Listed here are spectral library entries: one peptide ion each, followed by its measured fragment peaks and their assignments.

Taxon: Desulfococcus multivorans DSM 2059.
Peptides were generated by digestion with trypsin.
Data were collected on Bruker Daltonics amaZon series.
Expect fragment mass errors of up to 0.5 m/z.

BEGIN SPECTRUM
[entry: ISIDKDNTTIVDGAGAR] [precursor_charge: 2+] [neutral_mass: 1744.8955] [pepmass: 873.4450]
413.07|6 <y5-H2O>,431.21|73 <y5>,546.07|12 <y6>,558.21|5,585.21|5,645.39|8 <y7>,659.74|24 <y13++>,660.81|7
672.39|17 <b6>,673.28|7 <b6 isotope>,683.41|7,693.21|6,717.33|11 <y14++>,749.21|6,788.21|7,829.16|7
830.41|14,842.61|6 <y9-NH3>,855.33|13,856.50|11,859.61|7,864.89|100,867.61|14,876.01|6
897.31|9,948.32|7,970.42|8 <b9-H2O>,975.65|6,988.41|12 <b9>,1045.61|7,1074.54|11 <y11>,1075.64|12
1102.50|6,1189.57|10 <y12>,1200.60|15 <b11>,1315.78|33 <b12>,1316.78|25 <b12 isotope>,1321.81|6,1443.62|10 <b14>,1446.61|5
END SPECTRUM
Match confidence: very high

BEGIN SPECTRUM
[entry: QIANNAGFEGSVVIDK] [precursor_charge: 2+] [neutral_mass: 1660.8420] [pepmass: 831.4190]
262.01|10 <y2>,375.19|12 <y3>,474.26|18 <y4>,524.26|8 <b5-NH3>,562.26|3,573.39|3 <y5>,578.39|4,595.28|26 <b6-NH3>
623.31|3,625.03|3,652.30|4 <b7-NH3>,653.29|5,666.87|3,675.30|4 <y13++>,710.89|9 <y14++>,717.39|20 <y7>
799.36|12 <b8-NH3>,805.82|3,814.00|21,822.83|100 <precursor-H2O++>,846.52|5 <y8>,928.48|5 <b9-NH3>,949.21|4,993.55|4 <y9>
994.60|3 <y9 isotope>,1050.61|28 <y10>,1121.67|12 <y11>,1153.55|19,1171.50|4 <b12-NH3>,1188.56|4 <b12>,1235.67|3 <y12>,1253.86|4
1270.66|4 <b13-NH3>,1271.59|3 <b13-NH3 isotope>,1287.64|3 <b13>,1288.81|3 <b13 isotope>,1383.79|4 <b14-NH3>,1384.79|5,1385.84|3,1420.87|5 <y14>
END SPECTRUM
Match confidence: very high